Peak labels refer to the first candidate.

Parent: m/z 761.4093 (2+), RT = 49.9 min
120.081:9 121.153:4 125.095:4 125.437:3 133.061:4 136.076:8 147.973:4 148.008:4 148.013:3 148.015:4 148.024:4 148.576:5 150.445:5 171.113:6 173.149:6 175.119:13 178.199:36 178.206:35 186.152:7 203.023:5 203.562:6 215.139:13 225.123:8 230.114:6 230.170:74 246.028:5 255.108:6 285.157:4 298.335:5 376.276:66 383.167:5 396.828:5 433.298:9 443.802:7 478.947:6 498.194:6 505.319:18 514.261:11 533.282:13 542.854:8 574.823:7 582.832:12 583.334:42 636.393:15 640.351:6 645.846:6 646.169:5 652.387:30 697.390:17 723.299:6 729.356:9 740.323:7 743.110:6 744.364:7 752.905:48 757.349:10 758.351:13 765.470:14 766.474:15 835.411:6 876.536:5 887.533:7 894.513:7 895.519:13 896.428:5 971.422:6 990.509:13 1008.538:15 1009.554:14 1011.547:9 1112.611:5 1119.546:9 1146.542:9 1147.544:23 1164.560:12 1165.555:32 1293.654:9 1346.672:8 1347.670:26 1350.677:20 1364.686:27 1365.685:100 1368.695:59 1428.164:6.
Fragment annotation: 376.276 y1, 505.319 y2, 652.387 y3, 765.470 y4, 894.513 y5, 582.832 y7(2+), 640.351 y8(2+), 514.261 b4, 757.349 b6, 1146.542 b9, 225.123 b2-H2O, 740.323 b6-NH3, 215.139 a2, 729.356 a6, 120.081 imm. F, 230.170 cleaved tag
Best candidate: ELDRNELFEK(+229.16) - 99%
Theoretical neutral mass: 1520.8038 Da; Error: +0.2 ppm; Backbone bonds with an ion: 8 of 9; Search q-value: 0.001; Neutral mass: 1520.804 Da; Order not fixed by the main ion series: E1-L2

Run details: This sample is of Mus musculus origin. Experimental condition: run type: fraction series; material: liver; genotype: Hlcs floxed; time: 24 h fasted; tmt mix: eGFP-injected control and iCre-injected Hlcs liver knockout; fraction: 12. The peptides result from digestion with trypsin. The mass spectrometer used was Orbitrap Fusion Lumos, with HCD as the fragmentation method.